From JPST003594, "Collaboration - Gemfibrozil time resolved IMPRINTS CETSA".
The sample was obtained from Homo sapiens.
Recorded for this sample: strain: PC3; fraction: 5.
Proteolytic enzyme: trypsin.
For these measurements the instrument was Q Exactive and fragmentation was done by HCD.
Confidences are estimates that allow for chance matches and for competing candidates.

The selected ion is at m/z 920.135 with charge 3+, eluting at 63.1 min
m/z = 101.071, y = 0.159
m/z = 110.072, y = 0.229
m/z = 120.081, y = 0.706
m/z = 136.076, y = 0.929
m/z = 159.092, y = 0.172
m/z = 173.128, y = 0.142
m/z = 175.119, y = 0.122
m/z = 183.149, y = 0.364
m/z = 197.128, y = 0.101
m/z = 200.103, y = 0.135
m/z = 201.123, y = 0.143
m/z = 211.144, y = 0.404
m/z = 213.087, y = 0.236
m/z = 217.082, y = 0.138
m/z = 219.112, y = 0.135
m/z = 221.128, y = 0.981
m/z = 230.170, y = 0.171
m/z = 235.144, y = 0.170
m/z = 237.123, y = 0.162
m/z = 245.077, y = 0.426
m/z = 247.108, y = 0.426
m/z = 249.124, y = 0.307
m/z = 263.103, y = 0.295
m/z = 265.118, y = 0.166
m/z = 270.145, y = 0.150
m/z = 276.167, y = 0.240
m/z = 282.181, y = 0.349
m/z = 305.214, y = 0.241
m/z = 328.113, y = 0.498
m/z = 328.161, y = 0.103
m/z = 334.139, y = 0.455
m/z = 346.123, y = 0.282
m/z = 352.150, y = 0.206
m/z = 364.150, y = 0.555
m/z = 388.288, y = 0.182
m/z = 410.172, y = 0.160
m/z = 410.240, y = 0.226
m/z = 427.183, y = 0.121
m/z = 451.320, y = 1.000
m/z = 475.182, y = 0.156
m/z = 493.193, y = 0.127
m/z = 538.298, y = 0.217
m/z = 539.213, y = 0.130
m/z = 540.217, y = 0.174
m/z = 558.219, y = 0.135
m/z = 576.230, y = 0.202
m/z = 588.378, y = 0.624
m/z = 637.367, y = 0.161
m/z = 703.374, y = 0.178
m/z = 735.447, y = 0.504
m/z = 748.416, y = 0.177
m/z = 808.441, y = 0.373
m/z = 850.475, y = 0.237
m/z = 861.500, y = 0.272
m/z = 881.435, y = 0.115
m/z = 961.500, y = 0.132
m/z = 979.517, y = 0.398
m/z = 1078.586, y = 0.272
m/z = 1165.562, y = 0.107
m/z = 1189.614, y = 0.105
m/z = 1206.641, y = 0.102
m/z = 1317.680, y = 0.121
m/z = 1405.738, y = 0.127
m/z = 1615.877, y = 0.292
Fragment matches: 451.320 y1 +K[TMTpro], 588.378 y2 +H, 735.447 y3 +F, 850.475 y4 +D, 979.517 y5 +E, 1078.586 y6 +V, 1206.641 y7 +Q, 1405.738 y9 +AQ, 703.374 y9^2, 1615.877 y11 +PL, 808.441 y11^2, 249.124 b2 +TF, 364.150 b3 +D, 493.193 b4 +E, 961.500 y5-18, 1189.614 y7-17, 1317.680 y8-17, 475.182 b4-18, 576.230 b5-18, 221.128 a2, 173.128 int(TV-28), 183.149 int(PL-28), 197.128 int(VP), 200.103 int(AQ), 201.123 int(TV), 211.144 int(PL), 217.082 int(DE-28), 237.123 int(TY-28), 245.077 int(DE), 247.108 int(TY-18), 263.103 int(FD), 265.118 int(TY), 282.181 int(PLA), 328.113 int(DET-18), 328.161 int(AQQ), 334.139 int(STY-18), 346.123 int(DET), 352.150 int(STY), 410.240 int(PLAQ), 538.298 int(PLAQQ), 637.367 int(PLAQQV), 101.071 immonium Q, 110.072 immonium H, 120.081 immonium F, 136.076 immonium Y, 305.214 cleaved tag
Suggested sequence: TFDETVSTYVPLAQQVEDFHK[TMTpro]
Certainty: almost certain
Matched intensity: 83%; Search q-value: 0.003; Species: Homo sapiens; Residues whose order the peaks leave open: T1-F2, T5-V10, P11-L12, A13-Q14